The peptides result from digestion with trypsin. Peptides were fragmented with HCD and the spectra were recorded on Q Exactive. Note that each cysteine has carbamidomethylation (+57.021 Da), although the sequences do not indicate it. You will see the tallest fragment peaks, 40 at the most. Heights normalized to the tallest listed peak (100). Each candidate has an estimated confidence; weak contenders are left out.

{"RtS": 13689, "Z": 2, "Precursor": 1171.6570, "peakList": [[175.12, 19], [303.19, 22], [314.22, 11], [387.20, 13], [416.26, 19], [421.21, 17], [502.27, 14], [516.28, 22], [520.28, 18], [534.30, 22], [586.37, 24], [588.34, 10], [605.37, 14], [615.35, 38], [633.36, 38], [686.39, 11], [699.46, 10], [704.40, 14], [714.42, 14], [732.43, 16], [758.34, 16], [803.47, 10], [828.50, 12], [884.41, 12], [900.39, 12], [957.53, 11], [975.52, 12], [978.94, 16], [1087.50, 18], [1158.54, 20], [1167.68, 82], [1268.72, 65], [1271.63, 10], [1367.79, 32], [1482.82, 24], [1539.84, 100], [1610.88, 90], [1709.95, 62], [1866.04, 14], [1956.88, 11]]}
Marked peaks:
416.26 y4
828.50 y8
957.53 y9 +E
1167.68 y11 +PI
1268.72 y12 +T
1367.79 y13 +V
1482.82 y14 +D
1539.84 y15 +G
1610.88 y16 +A
1709.95 y17 +V
1866.04 y19 +GV
534.30 b5
633.36 b6 +V
732.43 b7 +V
803.47 b8 +A
975.52 b10 +GD
516.28 b5-18
615.35 b6-18
714.42 b7-18
605.37 a6
421.21 int(VTYG)
Match: LVTYGVVAGDVTPIEE[+14.0157]IGVIGAR 0.25